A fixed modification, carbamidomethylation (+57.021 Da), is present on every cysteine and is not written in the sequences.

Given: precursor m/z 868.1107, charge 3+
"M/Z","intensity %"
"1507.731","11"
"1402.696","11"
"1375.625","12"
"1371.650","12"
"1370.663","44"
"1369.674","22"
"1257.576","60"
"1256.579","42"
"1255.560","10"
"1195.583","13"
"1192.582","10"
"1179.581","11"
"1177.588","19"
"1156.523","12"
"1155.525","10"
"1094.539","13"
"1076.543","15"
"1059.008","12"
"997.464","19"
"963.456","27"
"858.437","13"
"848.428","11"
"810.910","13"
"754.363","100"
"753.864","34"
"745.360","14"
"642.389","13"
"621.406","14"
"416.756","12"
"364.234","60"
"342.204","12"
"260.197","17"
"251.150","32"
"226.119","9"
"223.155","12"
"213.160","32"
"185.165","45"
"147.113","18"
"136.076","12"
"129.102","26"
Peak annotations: 848.428 is y8+, 963.456 is y9+ +D, 1076.543 is y10+ +L, 1177.588 is y11+ +T, 1402.696 is y13+ +PQ, 213.160 is b2+ +IV, 342.204 is b3+ +E, 185.165 is a2+
Possible sequences: {"IVEFIEKPDQPQTLDSDIMAVGR selected as M+1": "65%", "IVEFIEKPDQ(deam)PQTLDSDIMAVGR": "20%"}
From protein: UTP--glucose-1-phosphate uridylyltransferase (galF, P0AAB7) | Location: 192-214

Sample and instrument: Species listed for the study: Escherichia coli and Saccharomyces cerevisiae. The study asks whether the Pol32 subunit of DNA polymerase delta contains a phosphorylation-regulated RPA-binding module that promotes break-induced replication. Recombinant Trx-Pol32 RBM fusion protein, expressed in E. coli, was phosphorylated in vitro by different TAP-tagged yeast kinases. Phosphorylation sites were then mapped by mass spectrometry. Sample details: material: recombinant Trx-Pol32 RBM (aa 248-264) fusion protein expressed in E. coli; treatment: in vitro kinase reaction with TAP-tagged Cdc5. Enzyme: trypsin. How were the spectra acquired? On Orbitrap Exploris 480, using HCD.